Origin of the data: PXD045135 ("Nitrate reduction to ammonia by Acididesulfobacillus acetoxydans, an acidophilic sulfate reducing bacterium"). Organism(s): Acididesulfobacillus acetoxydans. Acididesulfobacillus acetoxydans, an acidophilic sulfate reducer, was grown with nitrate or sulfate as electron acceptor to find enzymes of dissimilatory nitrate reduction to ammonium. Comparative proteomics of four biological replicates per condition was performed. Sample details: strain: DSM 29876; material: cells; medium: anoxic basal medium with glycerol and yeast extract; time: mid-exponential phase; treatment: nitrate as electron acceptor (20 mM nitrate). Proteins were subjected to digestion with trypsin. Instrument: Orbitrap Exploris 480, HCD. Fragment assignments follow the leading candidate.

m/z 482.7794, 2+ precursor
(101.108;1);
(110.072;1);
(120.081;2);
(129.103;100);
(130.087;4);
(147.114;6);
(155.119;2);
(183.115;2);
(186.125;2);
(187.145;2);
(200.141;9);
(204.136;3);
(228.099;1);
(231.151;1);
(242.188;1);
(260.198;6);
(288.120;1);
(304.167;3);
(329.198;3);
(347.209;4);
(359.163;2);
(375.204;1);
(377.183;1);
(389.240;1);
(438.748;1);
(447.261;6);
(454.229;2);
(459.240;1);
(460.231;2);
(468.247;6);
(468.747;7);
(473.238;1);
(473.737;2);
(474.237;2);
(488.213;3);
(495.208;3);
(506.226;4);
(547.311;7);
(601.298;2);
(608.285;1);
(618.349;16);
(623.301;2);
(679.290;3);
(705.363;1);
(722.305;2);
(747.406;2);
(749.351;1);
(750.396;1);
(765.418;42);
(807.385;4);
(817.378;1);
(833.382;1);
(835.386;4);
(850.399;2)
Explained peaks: 101.108 -> immonium K, 120.081 -> immonium F, 129.103 -> y(1)-H2O, 130.087 -> y(1)-NH3, 147.114 -> y(1), 183.115 -> b(2)-NH3, 200.141 -> b(2), 242.188 -> y(2)-H2O, 260.198 -> y(2), 288.120 -> GTE internal, 329.198 -> b(3)-H2O, 347.209 -> b(3), 377.183 -> FAGT internal, 389.240 -> y(3), 438.748 -> y(8)-NH3++, 447.261 -> y(8)++, 547.311 -> y(5), 618.349 -> y(6), 705.363 -> b(7), 747.406 -> y(7)-H2O, 765.418 -> y(7)
Ranked matches:
1. AKFAGTEIK (confidence 99%)
Precursor mass error: +5.5 ppm
Intensity explained: 75%
Cleavages seen: 7 of 8
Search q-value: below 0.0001
Protein's organism: Acididesulfobacillus acetoxydans
Precursor neutral mass: 963.544 Da